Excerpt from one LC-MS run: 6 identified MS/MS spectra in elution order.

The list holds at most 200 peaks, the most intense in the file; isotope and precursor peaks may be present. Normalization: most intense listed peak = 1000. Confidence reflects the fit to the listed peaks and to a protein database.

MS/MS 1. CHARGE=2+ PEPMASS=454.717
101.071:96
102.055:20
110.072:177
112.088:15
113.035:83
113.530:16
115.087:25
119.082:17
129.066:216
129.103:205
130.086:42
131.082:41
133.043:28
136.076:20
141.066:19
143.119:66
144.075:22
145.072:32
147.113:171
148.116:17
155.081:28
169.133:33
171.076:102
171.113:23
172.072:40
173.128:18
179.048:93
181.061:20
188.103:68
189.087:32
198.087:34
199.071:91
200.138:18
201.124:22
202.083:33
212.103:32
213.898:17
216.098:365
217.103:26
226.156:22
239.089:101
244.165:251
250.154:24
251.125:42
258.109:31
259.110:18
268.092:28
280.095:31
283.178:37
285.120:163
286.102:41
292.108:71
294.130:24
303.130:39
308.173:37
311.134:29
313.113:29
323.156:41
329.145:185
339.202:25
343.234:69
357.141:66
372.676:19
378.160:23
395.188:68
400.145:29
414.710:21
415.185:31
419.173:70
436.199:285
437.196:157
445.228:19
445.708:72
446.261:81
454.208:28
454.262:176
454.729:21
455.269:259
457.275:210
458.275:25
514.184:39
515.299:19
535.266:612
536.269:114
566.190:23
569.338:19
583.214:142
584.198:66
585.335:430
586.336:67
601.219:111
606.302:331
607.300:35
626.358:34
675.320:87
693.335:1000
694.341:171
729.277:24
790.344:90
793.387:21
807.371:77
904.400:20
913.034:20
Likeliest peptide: TNSAVRTC[+57.0215] - 99%
Theoretical neutral mass: 907.4182 Da
Protein's organism: Homo sapiens
Fragment assignments:
ion	m/z
y1	179.048
y2	280.095
y3	436.199
y4	535.266
y5	606.302
y6	693.335
y7	807.371
b2	216.098
b3	303.130
y3-NH3	419.173
y6-H2O	675.320
y7-NH3	790.344
y7-H2O++	395.188
b2-H2O	198.087
b2-NH3	199.071
b3-H2O	285.120
b3-NH3	286.102
b4-NH3	357.141
a2	188.103
parent-H2O++	445.708
int AV-CO	143.119
int AV	171.113
int NS	202.083
immonium R-NH3	112.088
immonium C(cam)	133.043
b2 M+1	217.103
y4 M+1	536.269
y5 M+1	607.300
y6 M+1	694.341

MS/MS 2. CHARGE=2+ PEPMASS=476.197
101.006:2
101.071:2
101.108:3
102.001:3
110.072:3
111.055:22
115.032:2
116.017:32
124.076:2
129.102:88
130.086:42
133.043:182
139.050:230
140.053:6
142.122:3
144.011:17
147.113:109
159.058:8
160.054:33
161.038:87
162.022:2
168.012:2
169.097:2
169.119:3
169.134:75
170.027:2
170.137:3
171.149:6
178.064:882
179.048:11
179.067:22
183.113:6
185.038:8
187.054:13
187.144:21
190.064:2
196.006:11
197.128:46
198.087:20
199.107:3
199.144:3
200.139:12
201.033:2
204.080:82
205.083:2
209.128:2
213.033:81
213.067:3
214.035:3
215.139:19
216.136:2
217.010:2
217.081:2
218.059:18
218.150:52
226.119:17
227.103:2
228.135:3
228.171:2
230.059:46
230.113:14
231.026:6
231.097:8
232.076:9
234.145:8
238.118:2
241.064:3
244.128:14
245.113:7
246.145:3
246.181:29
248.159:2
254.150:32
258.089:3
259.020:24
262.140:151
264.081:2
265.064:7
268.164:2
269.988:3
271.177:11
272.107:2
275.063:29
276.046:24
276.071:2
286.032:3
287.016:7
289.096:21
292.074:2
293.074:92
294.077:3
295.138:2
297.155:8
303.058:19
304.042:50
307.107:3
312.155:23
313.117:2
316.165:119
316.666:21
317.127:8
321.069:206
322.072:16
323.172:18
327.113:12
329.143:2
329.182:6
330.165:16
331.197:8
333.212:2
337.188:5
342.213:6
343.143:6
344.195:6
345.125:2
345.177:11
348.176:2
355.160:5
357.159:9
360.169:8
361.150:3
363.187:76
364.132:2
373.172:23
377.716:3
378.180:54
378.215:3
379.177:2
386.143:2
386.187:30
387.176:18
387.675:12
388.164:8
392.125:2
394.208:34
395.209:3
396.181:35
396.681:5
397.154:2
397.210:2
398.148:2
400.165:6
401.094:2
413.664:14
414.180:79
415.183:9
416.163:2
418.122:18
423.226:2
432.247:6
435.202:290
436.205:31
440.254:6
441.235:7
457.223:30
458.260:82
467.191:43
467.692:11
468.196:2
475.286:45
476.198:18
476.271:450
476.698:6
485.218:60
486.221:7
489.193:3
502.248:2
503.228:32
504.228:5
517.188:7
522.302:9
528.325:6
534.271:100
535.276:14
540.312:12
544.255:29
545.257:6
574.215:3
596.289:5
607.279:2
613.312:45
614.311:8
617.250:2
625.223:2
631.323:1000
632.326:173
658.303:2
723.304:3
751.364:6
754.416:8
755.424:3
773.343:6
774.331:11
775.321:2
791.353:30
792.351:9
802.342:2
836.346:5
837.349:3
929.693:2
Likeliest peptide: C[+57.0215]C[+57.0215]PVGC[+57.0215]AK - 99%
Theoretical neutral mass: 950.3772 Da
Fragment assignments:
ion	m/z
y1	147.113
y2	218.150
y3	378.180
y4	435.202
y5	534.271
y6	631.323
y6++	316.165
y7	791.353
y7++	396.181
b2	321.069
b3	418.122
b4	517.188
b5	574.215
y1-H2O	129.102
y1-NH3	130.086
y2-H2O	200.139
y3-H2O	360.169
y3-NH3	361.150
y7-NH3	774.331
b2-H2O	303.058
a1	133.043
a2	293.074
a4	489.193
parent-H2O++	467.191
parent++	476.198
int PV-CO	169.134
int GC[+57.0215]-CO	190.064
int PV	197.128
int C[+57.0215]A-CO	204.080
int GC[+57.0215]	218.059
int C[+57.0215]A	232.076
int PVG	254.150
int C[+57.0215]P	258.089
int GC[+57.0215]A	289.096
int VGC[+57.0215]	317.127
int C[+57.0215]PV	357.159
int VGC[+57.0215]A	388.164
int C[+57.0215]PVG	414.180
int PVGC[+57.0215]A	485.218
immonium K	101.108
int PV-CO M+1	170.137
int C[+57.0215]A-CO M+1	205.083
a2 M+1	294.077
y6++ M+1	316.666
b2 M+1	322.072
y7++ M+1	396.681
int C[+57.0215]PVG M+1	415.183
y4 M+1	436.205
parent-H2O++ M+1	467.692
parent-H2O++ M+2	468.196
parent++ M+1	476.698
int PVGC[+57.0215]A M+1	486.221
y5 M+1	535.276
y6 M+1	632.326
y7 M+1	792.351

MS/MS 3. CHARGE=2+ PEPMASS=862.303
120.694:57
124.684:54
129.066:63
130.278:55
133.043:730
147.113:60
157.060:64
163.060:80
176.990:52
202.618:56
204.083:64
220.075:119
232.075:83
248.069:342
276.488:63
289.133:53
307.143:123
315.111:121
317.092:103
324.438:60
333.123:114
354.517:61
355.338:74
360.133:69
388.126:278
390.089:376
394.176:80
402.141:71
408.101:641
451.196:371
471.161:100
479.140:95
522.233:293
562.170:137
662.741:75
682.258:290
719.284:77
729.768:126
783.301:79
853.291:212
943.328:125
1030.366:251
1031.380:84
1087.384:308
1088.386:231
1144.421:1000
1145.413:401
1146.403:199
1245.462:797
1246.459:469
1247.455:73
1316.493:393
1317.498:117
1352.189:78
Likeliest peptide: C[+57.0215]SC[+57.0215]ATGGSC[+57.0215]TC[+57.0215]AGSC[+57.0215]K - 99%
Theoretical neutral mass: 1722.5888 Da
Protein's organism: Homo sapiens
Fragment assignments:
ion	m/z
y1	147.113
y2	307.143
y3	394.176
y4	451.196
y5	522.233
y6	682.258
y7	783.301
y8	943.328
y9	1030.366
y10	1087.384
y11	1144.421
y12	1245.462
y13	1316.493
b2	248.069
b3	408.101
b4	479.140
y2-H2O	289.133
y14-H2O++	729.768
b3-H2O	390.089
b5-H2O	562.170
a1	133.043
a2	220.075
parent-H2O++	853.291
int AG	129.066
int C[+57.0215]A	232.075
int C[+57.0215]AT-H2O	315.111
int C[+57.0215]AT	333.123
y10 M+1	1088.386
y12 M+1	1246.459
y12 M+2	1247.455
y13 M+1	1317.498

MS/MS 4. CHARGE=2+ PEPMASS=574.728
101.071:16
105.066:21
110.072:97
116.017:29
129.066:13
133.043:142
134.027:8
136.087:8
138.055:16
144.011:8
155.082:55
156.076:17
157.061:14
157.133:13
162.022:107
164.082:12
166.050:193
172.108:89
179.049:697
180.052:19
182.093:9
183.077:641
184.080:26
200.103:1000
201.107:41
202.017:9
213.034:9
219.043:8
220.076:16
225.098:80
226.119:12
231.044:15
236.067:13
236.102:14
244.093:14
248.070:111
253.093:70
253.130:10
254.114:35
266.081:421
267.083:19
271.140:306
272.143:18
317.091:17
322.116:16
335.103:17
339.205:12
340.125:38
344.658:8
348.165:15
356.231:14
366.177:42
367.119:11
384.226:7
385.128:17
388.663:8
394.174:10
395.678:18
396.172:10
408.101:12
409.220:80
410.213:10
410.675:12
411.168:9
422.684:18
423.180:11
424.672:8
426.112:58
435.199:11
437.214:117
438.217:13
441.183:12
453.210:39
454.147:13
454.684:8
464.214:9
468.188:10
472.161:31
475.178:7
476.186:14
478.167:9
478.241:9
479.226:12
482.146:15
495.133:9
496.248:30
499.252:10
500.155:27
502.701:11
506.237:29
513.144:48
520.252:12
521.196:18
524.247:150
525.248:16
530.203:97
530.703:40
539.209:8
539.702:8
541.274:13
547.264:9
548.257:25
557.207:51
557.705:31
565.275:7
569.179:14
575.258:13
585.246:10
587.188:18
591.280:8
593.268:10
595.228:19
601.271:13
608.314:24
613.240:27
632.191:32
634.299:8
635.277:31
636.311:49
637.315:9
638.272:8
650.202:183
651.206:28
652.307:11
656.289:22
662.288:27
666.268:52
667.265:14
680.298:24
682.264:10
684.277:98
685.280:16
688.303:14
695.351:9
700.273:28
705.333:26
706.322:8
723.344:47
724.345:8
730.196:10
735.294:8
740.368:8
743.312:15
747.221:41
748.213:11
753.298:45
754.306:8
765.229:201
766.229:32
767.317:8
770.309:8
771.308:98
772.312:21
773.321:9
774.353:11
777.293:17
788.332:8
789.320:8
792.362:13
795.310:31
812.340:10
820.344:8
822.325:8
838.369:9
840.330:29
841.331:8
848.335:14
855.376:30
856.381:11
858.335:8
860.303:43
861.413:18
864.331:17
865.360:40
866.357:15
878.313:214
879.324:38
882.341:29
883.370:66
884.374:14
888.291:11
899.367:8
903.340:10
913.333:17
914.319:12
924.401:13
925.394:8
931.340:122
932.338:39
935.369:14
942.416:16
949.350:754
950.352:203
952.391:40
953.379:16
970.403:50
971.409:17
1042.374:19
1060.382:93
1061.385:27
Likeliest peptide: AQALDHSC[+57.0215]SC[+57.0215] - 99%
Theoretical neutral mass: 1147.4386 Da
Protein's organism: Homo sapiens
Fragment assignments:
ion	m/z
y1	179.049
y2	266.081
y3	426.112
y4	513.144
y5	650.202
y6	765.229
y7	878.313
y8	949.350
y8++	475.178
y9++	539.209
b2	200.103
b3	271.140
b4	384.226
b5	499.252
b6	636.311
b7	723.344
b8	883.370
b9	970.403
y2-H2O	248.070
y3-H2O	408.101
y4-H2O	495.133
y5-H2O	632.191
y6-H2O	747.221
y7-H2O	860.303
y8-H2O	931.340
y9-NH3	1060.382
y9-H2O++	530.203
b2-H2O	182.093
b2-NH3	183.077
b3-H2O	253.130
b3-NH3	254.114
b7-H2O	705.333
b7-NH3	706.322
b8-H2O	865.360
b9-H2O	952.391
b9-NH3	953.379
a2	172.108
a4	356.231
a6	608.314
a7	695.351
a8	855.376
a9	942.416
int HS	225.098
int DH	253.093
int SC[+57.0215]S-H2O	317.091
int DHS-H2O	322.116
int SC[+57.0215]S	335.103
int DHS	340.125
int LDH	366.177
int HSC[+57.0215]-H2O	367.119
int HSC[+57.0215]	385.128
int ALDH	437.214
int LDHS	453.210
int HSC[+57.0215]S	472.161
int DHSC[+57.0215]	500.155
immonium Q	101.071
immonium H	110.072
immonium C(cam)	133.043
y1 M+1	180.052
b2-NH3 M+1	184.080
b2 M+1	201.107
y2 M+1	267.083
b3 M+1	272.143
int ALDH M+1	438.217
y9-H2O++ M+1	530.703
b6 M+1	637.315
y5 M+1	651.206
b7 M+1	724.345
y6 M+1	766.229
a8 M+1	856.381
b8-H2O M+1	866.357
y7 M+1	879.324
b8 M+1	884.374
y8-H2O M+1	932.338
y8 M+1	950.352
b9 M+1	971.409
y9-NH3 M+1	1061.385

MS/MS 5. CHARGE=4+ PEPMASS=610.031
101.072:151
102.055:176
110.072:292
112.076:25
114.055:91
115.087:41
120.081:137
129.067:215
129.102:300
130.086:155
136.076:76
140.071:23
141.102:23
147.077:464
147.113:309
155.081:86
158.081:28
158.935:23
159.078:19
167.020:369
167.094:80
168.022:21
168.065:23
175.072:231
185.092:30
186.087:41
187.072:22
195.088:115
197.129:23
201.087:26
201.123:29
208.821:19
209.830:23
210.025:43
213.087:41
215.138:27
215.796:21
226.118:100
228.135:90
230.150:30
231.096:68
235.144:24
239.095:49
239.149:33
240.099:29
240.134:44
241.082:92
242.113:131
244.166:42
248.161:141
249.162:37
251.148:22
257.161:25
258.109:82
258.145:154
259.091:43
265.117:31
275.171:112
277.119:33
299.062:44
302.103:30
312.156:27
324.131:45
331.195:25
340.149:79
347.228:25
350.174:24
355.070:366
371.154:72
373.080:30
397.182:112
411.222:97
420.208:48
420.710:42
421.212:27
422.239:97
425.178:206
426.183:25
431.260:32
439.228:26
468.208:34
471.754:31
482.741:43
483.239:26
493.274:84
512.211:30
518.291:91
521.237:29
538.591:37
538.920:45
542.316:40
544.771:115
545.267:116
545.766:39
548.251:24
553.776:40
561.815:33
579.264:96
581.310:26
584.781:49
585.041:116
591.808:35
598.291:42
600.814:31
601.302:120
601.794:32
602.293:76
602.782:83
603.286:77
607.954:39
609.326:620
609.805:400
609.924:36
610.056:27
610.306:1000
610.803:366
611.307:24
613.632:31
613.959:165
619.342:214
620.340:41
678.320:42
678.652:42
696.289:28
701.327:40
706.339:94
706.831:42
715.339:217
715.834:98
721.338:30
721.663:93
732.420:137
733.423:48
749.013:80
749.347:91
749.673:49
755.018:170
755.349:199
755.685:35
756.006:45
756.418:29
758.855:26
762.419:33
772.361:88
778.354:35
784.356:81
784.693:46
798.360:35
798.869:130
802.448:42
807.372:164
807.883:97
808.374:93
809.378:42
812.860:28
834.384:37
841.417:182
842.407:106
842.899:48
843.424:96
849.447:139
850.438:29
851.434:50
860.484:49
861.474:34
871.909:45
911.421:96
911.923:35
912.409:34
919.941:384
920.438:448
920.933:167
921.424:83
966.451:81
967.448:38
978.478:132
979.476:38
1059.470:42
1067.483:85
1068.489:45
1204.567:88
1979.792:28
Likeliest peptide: SSTEGHPGAPSPQHTDQTEAFQK - 99%
Theoretical neutral mass: 2436.0942 Da
Protein's organism: Homo sapiens
Fragment assignments:
ion	m/z
y1	147.113
y2	275.171
y3	422.239
y4	493.274
y7	851.434
y8	966.451
y10	1204.567
y10++	602.782
y12++	715.339
y13++	758.855
y14++	807.372
y14+++	538.591
y17++	919.941
y17+++	613.632
y19+++	678.320
y20+++	721.338
y21+++	755.018
b2	175.072
b7	696.289
y1-H2O	129.102
y1-NH3	130.086
y2-H2O	257.161
y2-NH3	258.145
y6-NH3	706.339
y12-NH3++	706.831
y14-NH3++	798.869
y17-NH3++	911.421
b3-H2O	258.109
a2	147.077
int PGA	226.118
int EGH	324.131
int TEGH	425.178
immonium Q	101.072
immonium E	102.055
immonium H	110.072
immonium F	120.081
int TEGH M+1	426.183
y14+++ M+1	538.920
y10++ M+1	603.286
y19+++ M+1	678.652
y12++ M+1	715.834
y21+++ M+1	755.349
y21+++ M+2	755.685
y17-NH3++ M+1	911.923
y17++ M+1	920.438
y17++ M+2	920.933
y8 M+1	967.448

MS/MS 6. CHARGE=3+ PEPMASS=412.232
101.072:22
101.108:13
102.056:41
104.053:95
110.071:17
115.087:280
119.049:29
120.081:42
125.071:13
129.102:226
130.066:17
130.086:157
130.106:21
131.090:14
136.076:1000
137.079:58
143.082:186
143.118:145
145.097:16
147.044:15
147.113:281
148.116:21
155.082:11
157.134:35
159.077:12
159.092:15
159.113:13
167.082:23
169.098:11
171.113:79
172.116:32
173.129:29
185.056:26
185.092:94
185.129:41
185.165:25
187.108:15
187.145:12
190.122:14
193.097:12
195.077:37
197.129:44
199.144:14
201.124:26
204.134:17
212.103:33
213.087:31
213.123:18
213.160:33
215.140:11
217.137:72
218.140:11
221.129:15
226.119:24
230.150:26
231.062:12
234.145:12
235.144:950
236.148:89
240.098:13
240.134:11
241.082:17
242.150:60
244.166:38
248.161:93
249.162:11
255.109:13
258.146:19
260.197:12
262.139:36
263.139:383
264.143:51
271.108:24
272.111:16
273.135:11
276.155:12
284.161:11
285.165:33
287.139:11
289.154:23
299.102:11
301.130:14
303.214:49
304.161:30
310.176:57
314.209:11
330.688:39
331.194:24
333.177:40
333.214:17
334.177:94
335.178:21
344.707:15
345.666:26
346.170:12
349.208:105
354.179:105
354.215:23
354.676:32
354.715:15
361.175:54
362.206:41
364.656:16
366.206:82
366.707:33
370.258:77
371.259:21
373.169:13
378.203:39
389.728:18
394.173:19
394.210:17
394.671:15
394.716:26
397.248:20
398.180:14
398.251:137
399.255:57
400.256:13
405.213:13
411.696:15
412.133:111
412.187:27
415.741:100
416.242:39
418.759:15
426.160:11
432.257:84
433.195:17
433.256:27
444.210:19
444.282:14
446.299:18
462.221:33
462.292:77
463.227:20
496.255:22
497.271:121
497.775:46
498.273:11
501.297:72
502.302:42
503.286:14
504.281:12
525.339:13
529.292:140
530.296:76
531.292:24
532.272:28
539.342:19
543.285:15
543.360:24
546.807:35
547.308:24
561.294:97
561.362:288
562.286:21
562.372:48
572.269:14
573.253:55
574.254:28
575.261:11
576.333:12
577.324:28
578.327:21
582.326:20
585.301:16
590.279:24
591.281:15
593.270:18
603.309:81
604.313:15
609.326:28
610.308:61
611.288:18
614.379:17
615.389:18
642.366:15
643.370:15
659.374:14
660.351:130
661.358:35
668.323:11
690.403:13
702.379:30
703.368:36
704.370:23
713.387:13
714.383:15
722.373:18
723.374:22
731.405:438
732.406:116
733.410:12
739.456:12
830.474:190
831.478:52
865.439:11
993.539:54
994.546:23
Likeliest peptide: AAVYVAVEERK - 99%
Theoretical neutral mass: 1233.6717 Da
Protein's organism: Homo sapiens
Fragment assignments:
ion	m/z
y1	147.113
y2	303.214
y3	432.257
y5++	330.688
y6	731.405
y6++	366.206
y7	830.474
y7++	415.741
y8	993.539
y8++	497.271
y9++	546.807
y10++	582.326
b2	143.082
b3	242.150
b4	405.213
b5	504.281
y1-H2O	129.102
y1-NH3	130.086
y4-H2O	543.285
y6-NH3	714.383
b2-H2O	125.071
a2	115.087
int AVY	334.177
int VYV	362.206
immonium K	101.108
immonium E	102.056
immonium Y	136.076
y1-H2O M+1	130.106
y1-NH3 M+1	131.090
immonium Y M+1	137.079
y1 M+1	148.116
int AVY M+1	335.178
y6++ M+1	366.707
y7++ M+1	416.242
y8++ M+1	497.775
y8++ M+2	498.273
y9++ M+1	547.308
y6 M+1	732.406
y6 M+2	733.410
y7 M+1	831.478
y8 M+1	994.546

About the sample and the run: Sample from Homo sapiens. The sample: material: colorectal tissue, microdissected cells (FFPE); clinical group: adenoma. Fragmentation used: HCD.